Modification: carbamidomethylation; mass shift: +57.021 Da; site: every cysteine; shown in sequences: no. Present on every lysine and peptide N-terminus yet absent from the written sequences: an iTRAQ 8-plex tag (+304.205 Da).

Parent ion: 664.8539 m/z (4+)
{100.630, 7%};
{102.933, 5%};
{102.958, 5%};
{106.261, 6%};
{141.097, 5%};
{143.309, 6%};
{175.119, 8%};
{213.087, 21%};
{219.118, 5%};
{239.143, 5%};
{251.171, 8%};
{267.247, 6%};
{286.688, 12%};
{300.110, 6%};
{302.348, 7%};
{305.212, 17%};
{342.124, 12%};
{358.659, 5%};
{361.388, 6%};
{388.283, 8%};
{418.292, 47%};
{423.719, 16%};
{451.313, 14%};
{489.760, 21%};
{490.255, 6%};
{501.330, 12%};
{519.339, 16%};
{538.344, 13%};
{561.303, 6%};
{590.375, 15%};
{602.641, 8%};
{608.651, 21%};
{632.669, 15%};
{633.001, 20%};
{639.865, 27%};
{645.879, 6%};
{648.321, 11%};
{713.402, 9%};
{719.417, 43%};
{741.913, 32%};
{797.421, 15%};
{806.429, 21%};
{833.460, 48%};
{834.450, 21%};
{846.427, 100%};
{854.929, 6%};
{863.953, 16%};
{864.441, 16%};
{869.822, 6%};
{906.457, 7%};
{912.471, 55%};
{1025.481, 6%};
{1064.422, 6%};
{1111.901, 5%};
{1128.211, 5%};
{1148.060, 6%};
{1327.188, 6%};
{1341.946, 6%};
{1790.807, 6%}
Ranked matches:
* ITAENPDEGFKPTSGSIER, 99%
PTMs: only the fixed ones
Chemical formula: C101[13C]14H186N30[15N]2O39
Precursor error: -3.8 ppm
Bond coverage: 14 of 18
Residues the ladder does not order: P12-T13, G15-E18
Explained peaks: 175.119 y1, 213.087 internal-PD, 305.212 cleaved tag, 342.124 internal-PDE, 418.292 b1, 423.719 y8++, 501.330 b2-H2O, 519.339 b2, 561.303 y5, 590.375 b3, 608.651 y14+++, 639.865 y9++, 648.321 y6, 713.402 y10++, 719.417 b4, 741.913 y11++, 797.421 y12-H2O++, 806.429 y12++, 833.460 b5, 834.450 b5 isotope, 846.427 y8, 854.929 y13-H2O++, 863.953 y13++, 864.441 y13++ isotope, 912.471 y14++, 1025.481 y16-NH3++

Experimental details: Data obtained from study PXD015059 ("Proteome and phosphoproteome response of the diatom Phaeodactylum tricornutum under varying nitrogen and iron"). This one is from Phaeodactylum tricornutum. Conditions of this sample: material: cells; fraction: fraction 2. Which instrument? LTQ Orbitrap Velos.